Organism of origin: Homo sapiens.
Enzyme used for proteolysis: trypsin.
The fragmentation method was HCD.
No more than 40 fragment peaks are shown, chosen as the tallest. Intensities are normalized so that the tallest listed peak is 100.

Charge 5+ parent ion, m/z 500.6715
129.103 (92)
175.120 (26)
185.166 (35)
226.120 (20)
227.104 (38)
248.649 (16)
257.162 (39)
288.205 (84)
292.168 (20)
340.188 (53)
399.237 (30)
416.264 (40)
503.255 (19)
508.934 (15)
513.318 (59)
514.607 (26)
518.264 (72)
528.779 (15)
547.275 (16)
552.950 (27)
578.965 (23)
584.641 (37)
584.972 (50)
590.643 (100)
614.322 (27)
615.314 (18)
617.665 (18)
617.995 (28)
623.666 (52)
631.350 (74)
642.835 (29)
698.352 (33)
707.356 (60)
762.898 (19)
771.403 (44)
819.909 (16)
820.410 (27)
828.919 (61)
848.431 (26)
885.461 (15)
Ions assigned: 175.120 (y1), 226.120 (int PQ), 227.104 (int PE), 248.649 (y4-NH3^2), 257.162 (y4^2), 288.205 (y2), 292.168 (b2), 340.188 (int PEL), 399.237 (y3-NH3), 416.264 (y3), 503.255 (int YPEL), 513.318 (y4), 514.607 (y12^3), 518.264 (b4), 528.779 (y8^2), 552.950 (y13^3), 590.643 (y14^3), 614.322 (b5-NH3), 623.666 (y15^3), 631.350 (b5), 642.835 (y10^2), 698.352 (y11-H2O^2), 707.356 (y11^2), 762.898 (y12-NH3^2), 771.403 (y6), 819.909 (y13-H2O^2), 820.410 (y13-NH3^2), 828.919 (y13^2), 885.461 (y14^2)
Interpretation: KYPELVLDKELDREEEPQLR
Match probability: 0.99
Alternatives: n/a
Mods: none
Elemental formula: C110H179N29O37
Error: +7.8 ppm
Matched intensity: 76%
Bonds covered: 14 of 19